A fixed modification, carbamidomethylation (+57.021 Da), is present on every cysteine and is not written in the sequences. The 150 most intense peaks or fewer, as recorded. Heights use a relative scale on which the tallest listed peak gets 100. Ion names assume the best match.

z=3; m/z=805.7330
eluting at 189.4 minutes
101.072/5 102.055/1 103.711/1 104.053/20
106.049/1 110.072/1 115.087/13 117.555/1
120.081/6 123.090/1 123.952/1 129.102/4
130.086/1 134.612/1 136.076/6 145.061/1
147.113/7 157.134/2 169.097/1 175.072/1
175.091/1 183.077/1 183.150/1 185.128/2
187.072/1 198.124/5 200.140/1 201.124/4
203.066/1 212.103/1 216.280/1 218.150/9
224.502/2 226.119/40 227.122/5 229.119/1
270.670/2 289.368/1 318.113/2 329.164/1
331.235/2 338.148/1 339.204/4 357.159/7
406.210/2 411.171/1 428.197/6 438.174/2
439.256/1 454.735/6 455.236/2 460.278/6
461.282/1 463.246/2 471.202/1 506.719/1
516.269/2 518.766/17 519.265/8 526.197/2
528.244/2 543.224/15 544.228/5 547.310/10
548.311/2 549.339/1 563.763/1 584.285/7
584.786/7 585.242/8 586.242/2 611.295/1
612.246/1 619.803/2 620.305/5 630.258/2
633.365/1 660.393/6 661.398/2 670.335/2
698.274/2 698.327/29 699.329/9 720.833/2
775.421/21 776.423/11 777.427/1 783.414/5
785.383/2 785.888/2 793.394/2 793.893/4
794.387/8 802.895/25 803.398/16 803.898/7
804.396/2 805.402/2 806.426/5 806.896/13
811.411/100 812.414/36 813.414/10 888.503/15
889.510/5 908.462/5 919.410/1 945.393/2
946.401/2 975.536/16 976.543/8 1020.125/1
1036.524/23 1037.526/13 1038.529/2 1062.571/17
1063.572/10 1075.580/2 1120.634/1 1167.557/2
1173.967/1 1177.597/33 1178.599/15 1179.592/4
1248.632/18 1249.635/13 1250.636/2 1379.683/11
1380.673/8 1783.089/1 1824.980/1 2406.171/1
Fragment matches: y1 +K = 147.11, y2 +A = 218.15, y3 +L = 331.24, y4 +E = 460.28, y5 +S = 547.31, y6 +L = 660.39, y7 +D = 775.42, y8 +L = 888.50, y9 +S = 975.54, y10 +S = 1062.57, y11 +D = 1177.60, y12 +A = 1248.63, y13 +M = 1379.68, y15++ +PQ = 802.90, b4 = 438.17, b5 +F = 585.24, b6 +I = 698.33, b7 +I = 811.41, b7++ = 406.21, b8 +P = 908.46, b8++ = 454.74, b9 +Q = 1036.52, b9++ = 518.77, b10 +M = 1167.56, b10++ = 584.29, b11++ +A = 619.80, b13++ +DS = 720.83, y1-H2O = 129.10, y1-NH3 = 130.09, y2-H2O = 200.14, y2-NH3 = 201.12, y15-H2O++ = 793.89, b7-H2O = 793.39, b7-NH3 = 794.39, b11-NH3++ = 611.30, a2 = 145.06, a6 = 670.34, a7 = 783.41, internal LA-CO = 157.13, internal SS = 175.07, internal LA = 185.13, internal AD = 187.07, internal PQ-CO = 198.12, internal DS = 203.07, internal PQ = 226.12, internal LD = 229.12, internal MAD = 318.11, internal IPQ = 339.20, internal PQM = 357.16, internal PQMA = 428.20, internal PQMAD = 543.22, internal PQMADS = 630.26, Imm-Q = 101.07, Imm-E = 102.06, Imm-M = 104.05, Imm-H = 110.07, Imm-F = 120.08, internal PQ isotope = 227.12, b8++ isotope = 455.24, y4 isotope = 461.28, b9++ isotope = 519.27, internal PQMAD isotope = 544.23, y5 isotope = 548.31, b10++ isotope = 584.79, b5 isotope = 586.24, y6 isotope = 661.40, b6 isotope = 699.33, y7 isotope = 776.42, y7 2nd isotope = 777.43, y15++ isotope = 803.40, y15++ 2nd isotope = 803.90, y15++ 3rd isotope = 804.40, b7 isotope = 812.41, b7 2nd isotope = 813.41, y8 isotope = 889.51, y9 isotope = 976.54, b9 isotope = 1037.53, b9 2nd isotope = 1038.53, y10 isotope = 1063.57, y11 isotope = 1178.60, y11 2nd isotope = 1179.59, y12 isotope = 1249.64, y12 2nd isotope = 1250.64
Sequence: N[Deamidated]GQHFIIPQMADSSLDLSELAK
Match probability: 95%
Elemental formula: C105H167N27O36S; Protein's organism: Homo sapiens

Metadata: Material from Homo sapiens was analysed. Sample details: material: cells; strain: 143B.TK- and its rho0 derivative (mixed); method: SILAC labelling, Q Exactive; silac mix: rho0 cells versus parental 143B.TK- cells. Protein digestion was performed with trypsin. The technique used to fragment the peptides was HCD.